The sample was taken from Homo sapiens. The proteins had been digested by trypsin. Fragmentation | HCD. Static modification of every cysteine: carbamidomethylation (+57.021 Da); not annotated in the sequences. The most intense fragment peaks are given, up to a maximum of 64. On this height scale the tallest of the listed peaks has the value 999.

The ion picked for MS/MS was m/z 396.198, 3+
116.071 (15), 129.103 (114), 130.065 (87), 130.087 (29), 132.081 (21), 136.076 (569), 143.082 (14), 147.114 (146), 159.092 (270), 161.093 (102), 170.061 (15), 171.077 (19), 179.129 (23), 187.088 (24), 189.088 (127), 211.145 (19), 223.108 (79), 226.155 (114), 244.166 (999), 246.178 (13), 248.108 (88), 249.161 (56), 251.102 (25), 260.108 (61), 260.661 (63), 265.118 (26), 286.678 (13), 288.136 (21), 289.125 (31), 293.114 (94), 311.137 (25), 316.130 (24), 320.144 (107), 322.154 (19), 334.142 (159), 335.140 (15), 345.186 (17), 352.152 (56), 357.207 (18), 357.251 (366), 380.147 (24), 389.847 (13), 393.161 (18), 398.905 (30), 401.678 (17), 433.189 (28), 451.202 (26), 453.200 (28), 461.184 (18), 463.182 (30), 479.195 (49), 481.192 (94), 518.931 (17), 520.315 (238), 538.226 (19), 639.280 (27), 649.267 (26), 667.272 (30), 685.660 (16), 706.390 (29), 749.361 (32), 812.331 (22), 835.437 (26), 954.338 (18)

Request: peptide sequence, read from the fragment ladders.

The neutral mass calculated from the precursor m/z 396.198 and charge 3+ is 1185.572 Da.

With water plus a proton (19.018) as the starting point, the y ladder from the C-terminus reads:
y1 147.114: +128.096 = K
y2 244.166: +97.052 = P
y3 357.251: +113.085 = L/I
y4 520.315: +163.064 = Y
y5 706.390: +186.075 = W
y6 835.437: +129.047 = E
Gap between the last y ion and the whole peptide (MH+): 351.14 = a stretch that the mass alone does not identify

b series from the N-terminal end, starting value H+ (1.007):
b2 189.088: +188.081 = maybe G + M, or S + T; order not shown
b3 352.152: +163.064 = Y
b4 481.192: +129.040 = E
b5 667.272: +186.080 = W

Sequence with mass gaps: [188.081 Da]YEWYLPK. L = Leu or Ile.

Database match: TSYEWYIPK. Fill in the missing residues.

188.081 Da is TS, whose residues add up to 188.080.
Whole peptide: calculated 1185.571 Da, measured 1185.572.

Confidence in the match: 99%
Ions assigned: {"y(2)": 244.166, "immonium Y": 136.076, "y(3)": 357.251, "immonium W": 159.092, "y(4)": 520.315, "b(3)-H2O": 334.142, "y(1)": 147.114, "b(2)": 189.088, "y(2)-H2O": 226.155, "y(1)-H2O": 129.103, "a(2)": 161.093, "b(4)": 481.192, "int. YE": 293.114, "int. SY-CO": 223.108, "y(4)++": 260.661, "b(3)": 352.152, "int. YEW": 479.195, "b(4)-H2O": 463.182, "b(5)": 667.272, "y(5)": 706.390, "y(1)-NH3": 130.087, "a(4)": 453.200, "a(5)": 639.280, "int. YE-CO": 265.118, "y(6)": 835.437, "b(5)-H2O": 649.267, "int. SY": 251.102, "int. SYE": 380.147, "int. EW": 316.130, "y(3)++": 179.129, "b(6)-H2O": 812.331, "int. EW-CO": 288.136, "b(2)-H2O": 171.077, "int. IP": 211.145, "int. YEW-H2O": 461.184, "y(5)-NH3++": 345.186}